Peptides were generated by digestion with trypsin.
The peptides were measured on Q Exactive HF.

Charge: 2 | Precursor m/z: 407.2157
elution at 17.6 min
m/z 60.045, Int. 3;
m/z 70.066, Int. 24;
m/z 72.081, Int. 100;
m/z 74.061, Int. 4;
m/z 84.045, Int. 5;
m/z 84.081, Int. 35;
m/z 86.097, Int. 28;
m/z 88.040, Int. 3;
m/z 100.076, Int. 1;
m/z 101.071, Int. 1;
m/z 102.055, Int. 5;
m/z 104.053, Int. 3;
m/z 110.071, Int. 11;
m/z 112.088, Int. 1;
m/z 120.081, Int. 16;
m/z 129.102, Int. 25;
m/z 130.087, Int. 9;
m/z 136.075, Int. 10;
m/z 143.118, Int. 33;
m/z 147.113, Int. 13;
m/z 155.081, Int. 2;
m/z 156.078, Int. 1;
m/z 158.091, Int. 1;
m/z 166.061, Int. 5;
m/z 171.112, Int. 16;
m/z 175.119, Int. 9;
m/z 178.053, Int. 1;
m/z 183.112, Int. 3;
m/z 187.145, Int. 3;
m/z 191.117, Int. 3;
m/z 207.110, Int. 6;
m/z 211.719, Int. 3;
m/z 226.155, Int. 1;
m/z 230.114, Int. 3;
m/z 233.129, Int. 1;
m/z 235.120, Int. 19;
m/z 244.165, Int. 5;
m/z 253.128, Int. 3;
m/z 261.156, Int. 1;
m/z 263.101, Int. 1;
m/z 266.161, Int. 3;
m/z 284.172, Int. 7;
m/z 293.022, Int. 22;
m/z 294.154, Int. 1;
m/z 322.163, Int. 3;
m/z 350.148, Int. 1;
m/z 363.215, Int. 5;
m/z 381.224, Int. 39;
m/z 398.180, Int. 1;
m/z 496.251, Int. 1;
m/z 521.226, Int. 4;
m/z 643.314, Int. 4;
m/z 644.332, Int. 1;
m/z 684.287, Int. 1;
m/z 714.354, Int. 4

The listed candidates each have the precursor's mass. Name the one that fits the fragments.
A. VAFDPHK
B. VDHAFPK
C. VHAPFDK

VAFDPHK (A). Ion matches (b and y): 8 for A, 3 for B and 2 for C.

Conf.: 0.99
Assignments: 147.11 y1 +K, 284.17 y2 +H, 381.22 y3 +P, 496.25 y4 +D, 643.31 y5 +F, 322.16 y5^2+, 714.35 y6 +A, 171.11 b2 +VA, 129.10 y1-18, 130.09 y1-17, 266.16 y2-18, 363.22 y3-18, 143.12 a2, 235.12 int. PH, 263.10 int. FD, 350.15 int. DPH, 70.07 immonium P, 72.08 immonium V, 84.08 immonium K-17, 88.04 immonium D, 110.07 immonium H, 120.08 immonium F